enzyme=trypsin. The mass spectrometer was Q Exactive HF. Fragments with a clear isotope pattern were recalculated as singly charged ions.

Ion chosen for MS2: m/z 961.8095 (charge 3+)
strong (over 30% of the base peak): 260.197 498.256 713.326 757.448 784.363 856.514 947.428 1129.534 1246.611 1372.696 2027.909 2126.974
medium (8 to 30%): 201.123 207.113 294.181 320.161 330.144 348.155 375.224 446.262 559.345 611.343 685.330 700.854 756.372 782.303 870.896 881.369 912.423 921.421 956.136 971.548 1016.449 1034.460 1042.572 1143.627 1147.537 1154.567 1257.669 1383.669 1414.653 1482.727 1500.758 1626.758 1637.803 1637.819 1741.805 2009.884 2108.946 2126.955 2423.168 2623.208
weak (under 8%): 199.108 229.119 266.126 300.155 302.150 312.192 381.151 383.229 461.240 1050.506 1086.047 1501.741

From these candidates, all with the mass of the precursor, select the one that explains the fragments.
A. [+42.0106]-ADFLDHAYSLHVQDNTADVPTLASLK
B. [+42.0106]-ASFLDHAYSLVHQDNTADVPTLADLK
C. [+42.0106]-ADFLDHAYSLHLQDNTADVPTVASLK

Selected: B, [+42.0106]-ASFLDHAYSLVHQDNTADVPTLADLK. b and y ion matches: 1 for A, 30 for B and 1 for C.

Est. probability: 99%
Peak assignments: int PT (199.108); int SL (201.123); int LD (229.119); y2 (260.197); int HQ (266.126); int PTL-H2O (294.181); int LAD (300.155); int PTL (312.192); a3 (320.161); b3-H2O (330.144); b3 (348.155); y3 (375.224); int HQD (381.151); int PTLA (383.229); y4 (446.262); b4 (461.240); int PTLAD (498.256); y5 (559.345); int PTLADL (611.343); a6 (685.330); b6 (713.326); b13²⁺ (756.372); y7 (757.448); b7 (784.363); y8 (856.514); b15²⁺ (870.896); b16-H2O²⁺ (912.423); b16²⁺ (921.421); b8 (947.428); p-NH3³⁺ (956.136); y9 (971.548); b9-H2O (1016.449); b9 (1034.460); y10 (1042.572); y20²⁺ (1086.047); b10-H2O (1129.534); y11 (1143.627); b10 (1147.537); b11 (1246.611); y12 (1257.669); y13 (1372.696); b12 (1383.669); y14 (1500.758); b14 (1626.758); y15 (1637.819); b18-H2O (2009.884); b18 (2027.909); b19 (2126.974); y22 (2423.168)